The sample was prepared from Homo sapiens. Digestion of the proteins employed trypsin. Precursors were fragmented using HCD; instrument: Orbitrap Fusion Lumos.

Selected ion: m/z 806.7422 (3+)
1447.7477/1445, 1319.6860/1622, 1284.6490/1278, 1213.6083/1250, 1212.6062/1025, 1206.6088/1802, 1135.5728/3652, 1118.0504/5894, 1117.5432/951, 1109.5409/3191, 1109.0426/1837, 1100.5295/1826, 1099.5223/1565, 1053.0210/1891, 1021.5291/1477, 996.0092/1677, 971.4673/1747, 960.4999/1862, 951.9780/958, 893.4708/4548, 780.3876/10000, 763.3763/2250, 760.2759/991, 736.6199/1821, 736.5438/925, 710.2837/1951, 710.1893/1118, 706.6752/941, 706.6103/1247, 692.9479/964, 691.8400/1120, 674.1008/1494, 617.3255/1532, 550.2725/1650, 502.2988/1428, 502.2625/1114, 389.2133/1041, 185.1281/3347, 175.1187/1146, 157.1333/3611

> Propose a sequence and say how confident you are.
- ALEDADEKVQLANQIYDLVDR, almost certain

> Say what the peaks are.
175.12: y1, 389.21: y3, 502.30: y4, 617.33: y5, 780.39: y6, 893.47: y7, 1021.53: y8, 1135.57: y9, 1206.61: y10, 1319.69: y11, 1447.75: y12, 1053.02: y18++, 1117.54: y19++, 185.13: b2, 971.47: b9, 1099.52: b10, 1212.61: b11, 763.38: b14++, 502.26: y8-H2O++, 1109.04: y19-NH3++, 157.13: a2, 1100.53: b10 isotope, 1109.54: y19-NH3++ isotope, 1213.61: b11 isotope